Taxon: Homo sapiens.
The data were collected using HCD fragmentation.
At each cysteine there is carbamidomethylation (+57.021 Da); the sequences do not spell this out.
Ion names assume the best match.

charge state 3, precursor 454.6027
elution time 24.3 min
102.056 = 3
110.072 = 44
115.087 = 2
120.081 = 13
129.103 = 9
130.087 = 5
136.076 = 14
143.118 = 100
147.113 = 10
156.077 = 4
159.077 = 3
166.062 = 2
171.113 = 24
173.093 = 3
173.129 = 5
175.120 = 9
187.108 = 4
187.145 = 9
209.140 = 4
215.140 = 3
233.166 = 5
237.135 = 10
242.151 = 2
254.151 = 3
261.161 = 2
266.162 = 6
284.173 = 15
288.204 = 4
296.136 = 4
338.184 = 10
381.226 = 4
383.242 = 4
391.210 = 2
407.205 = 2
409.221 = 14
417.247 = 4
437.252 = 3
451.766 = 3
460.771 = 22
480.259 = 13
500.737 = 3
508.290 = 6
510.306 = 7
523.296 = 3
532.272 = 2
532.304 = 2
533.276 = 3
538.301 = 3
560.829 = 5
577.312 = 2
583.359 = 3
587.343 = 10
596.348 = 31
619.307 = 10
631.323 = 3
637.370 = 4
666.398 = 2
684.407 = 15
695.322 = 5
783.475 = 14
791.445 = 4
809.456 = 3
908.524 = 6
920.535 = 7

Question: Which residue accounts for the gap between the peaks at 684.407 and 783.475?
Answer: The step is 99.068; valine (V) has residue mass 99.068 and matches it.

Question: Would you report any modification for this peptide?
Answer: No reportable modification.

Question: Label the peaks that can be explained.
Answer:
| m/z | ion |
|---|---|
| 147.113 | y1 |
| 284.173 | y2 |
| 383.242 | y3 |
| 583.359 | y5 |
| 684.407 | y6 |
| 783.475 | y7 |
| 920.535 | y8 |
| 460.771 | y8^2 |
| 510.306 | y9^2 |
| 560.829 | y10^2 |
| 596.348 | y11^2 |
| 171.113 | b2 |
| 242.151 | b3 |
| 129.103 | y1-H2O |
| 130.087 | y1-NH3 |
| 266.162 | y2-H2O |
| 666.398 | y6-H2O |
| 451.766 | y8-H2O^2 |
| 587.343 | y11-H2O^2 |
| 143.118 | a2 |
| 173.093 | int(AT) |
| 209.140 | int(VH-CO) |
| 237.135 | int(VH) |
| 338.184 | int(TVH) |
| 409.221 | int(ATVH) |
| 437.252 | int(TVHV) |
| 110.072 | immonium H |

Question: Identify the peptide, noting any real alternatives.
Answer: GLATVHVTTVVHK
Conf.: 0.99
Close rivals: none

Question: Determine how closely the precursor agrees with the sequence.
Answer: Calc. m/z 454.6015, error +2.6 ppm.

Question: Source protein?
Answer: Complement C5 (C5, P01031), residues 1355 to 1367.

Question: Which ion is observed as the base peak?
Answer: m/z: 143.118 | Ion: a2 | Description: the first 2 residues (GL), charge 1+, minus CO